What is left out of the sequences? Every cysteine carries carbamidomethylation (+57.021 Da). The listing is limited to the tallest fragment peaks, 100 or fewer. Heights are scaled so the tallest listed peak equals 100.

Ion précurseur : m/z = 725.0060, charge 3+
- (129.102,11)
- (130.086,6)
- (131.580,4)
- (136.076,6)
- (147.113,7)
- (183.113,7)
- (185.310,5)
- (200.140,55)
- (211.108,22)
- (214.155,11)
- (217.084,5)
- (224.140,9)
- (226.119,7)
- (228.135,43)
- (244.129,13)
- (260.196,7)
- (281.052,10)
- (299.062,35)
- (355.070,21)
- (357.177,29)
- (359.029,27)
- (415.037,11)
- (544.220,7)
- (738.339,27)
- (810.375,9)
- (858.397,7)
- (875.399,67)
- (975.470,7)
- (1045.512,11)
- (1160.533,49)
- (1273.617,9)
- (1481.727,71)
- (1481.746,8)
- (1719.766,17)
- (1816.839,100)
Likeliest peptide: NLEPTSEEIDAVHAEFSER 0.90
Molecular formula: C92H141N25O36 | Error: -0.4 ppm | Share of listed intensity explained: 59% | Cleavages seen: 8 of 18 | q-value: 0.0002 | Order not fixed by the main ion series: N1-L2, T5-E8, A11-V12, A14-R19
Fragment ions: a2 = 200.140, b2-NH3 = 211.108, int(SE) = 217.084, b2 = 228.135, b3 = 357.177, y6 = 738.339, y7 = 875.399, y9 = 1045.512, y10 = 1160.533, y11 = 1273.617, y15 = 1719.766, y16 = 1816.839

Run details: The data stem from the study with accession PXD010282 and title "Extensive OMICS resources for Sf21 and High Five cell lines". Species listed for the study: Spodoptera frugiperda and Trichoplusia ni. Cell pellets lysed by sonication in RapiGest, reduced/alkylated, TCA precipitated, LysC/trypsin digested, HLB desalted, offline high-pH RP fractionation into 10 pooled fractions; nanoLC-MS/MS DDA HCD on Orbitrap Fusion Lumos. The sample: strain: High Five; material: cells; extract: tryptic peptides, high pH reversed-phase prefractionated; method: MaxQuant Andromeda peak list, HCD FTMS. Cleaved with trypsin. Fragment m/z values are singly charged equivalents where a charge could be assigned, and as recorded otherwise.